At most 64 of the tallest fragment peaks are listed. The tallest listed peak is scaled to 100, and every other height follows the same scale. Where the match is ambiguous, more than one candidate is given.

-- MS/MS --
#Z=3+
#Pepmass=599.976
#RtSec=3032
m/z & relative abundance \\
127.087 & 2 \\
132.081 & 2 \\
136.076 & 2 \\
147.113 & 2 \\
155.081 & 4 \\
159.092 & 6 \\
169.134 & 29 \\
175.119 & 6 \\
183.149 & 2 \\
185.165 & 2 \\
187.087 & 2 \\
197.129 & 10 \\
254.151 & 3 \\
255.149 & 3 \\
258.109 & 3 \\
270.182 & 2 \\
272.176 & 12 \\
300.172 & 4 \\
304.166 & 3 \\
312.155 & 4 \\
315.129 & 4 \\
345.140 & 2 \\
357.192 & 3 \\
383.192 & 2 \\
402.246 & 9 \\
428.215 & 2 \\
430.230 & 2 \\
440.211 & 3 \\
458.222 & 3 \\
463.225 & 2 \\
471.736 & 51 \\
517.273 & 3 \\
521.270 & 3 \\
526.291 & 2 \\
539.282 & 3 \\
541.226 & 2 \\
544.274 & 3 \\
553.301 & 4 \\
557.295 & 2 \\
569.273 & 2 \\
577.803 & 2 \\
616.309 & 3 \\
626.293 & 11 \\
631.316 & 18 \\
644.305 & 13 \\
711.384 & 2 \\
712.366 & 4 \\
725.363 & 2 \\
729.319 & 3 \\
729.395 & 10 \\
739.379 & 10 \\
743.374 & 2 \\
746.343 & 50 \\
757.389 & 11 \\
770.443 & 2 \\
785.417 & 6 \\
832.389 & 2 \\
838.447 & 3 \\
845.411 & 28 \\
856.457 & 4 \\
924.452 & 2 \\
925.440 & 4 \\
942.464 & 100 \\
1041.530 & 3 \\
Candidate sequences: {"WIGTEGIVPVDNDNLR": "99%"}
Chemical formula: C79H124N22O26
Calculated mass: 1796.9057 Da
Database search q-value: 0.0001
From protein: Sll1762 protein (sll1762, P73643)
Taxon: Synechocystis sp.
Precursor neutral mass: 1796.906 Da
Residues whose order the peaks leave open: W1-I2, T4-G6, N14-L15
Identified fragments:
942.46: y8
471.74: y8^2
746.34: y6
169.13: int VP-CO
845.41: y7
631.32: y5
644.31: b6
272.18: a2
626.29: b6-H2O
757.39: b7
739.38: b7-H2O
197.13: int VP
729.40: a7
402.25: y3
159.09: immonium W
175.12: y1
312.16: int PVD
856.46: b8
925.44: y8-NH3
300.17: b2
712.37: y13-H2O^2
838.45: b8-H2O
616.31: a6
1041.53: y9
521.27: y9^2
729.32: y6-NH3
517.27: y4
357.19: b3
463.23: y8-NH3^2
345.14: int GTEG
569.27: b5-H2O
541.23: int PVDND
924.45: y8-H2O
270.18: int GIV

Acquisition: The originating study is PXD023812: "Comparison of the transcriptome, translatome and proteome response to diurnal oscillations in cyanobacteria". The sample was sourced from Synechocystis sp. PCC 6803 substr. GT-I. Sample details: strain: PCC 6803 substrain GT-I; material: cells; medium: BG-11; setting: turbidostat photobioreactor, artificial day-night light regime, 7% CO2. The protease here was trypsin. MS instrument: Q Exactive HF | fragmentation: HCD.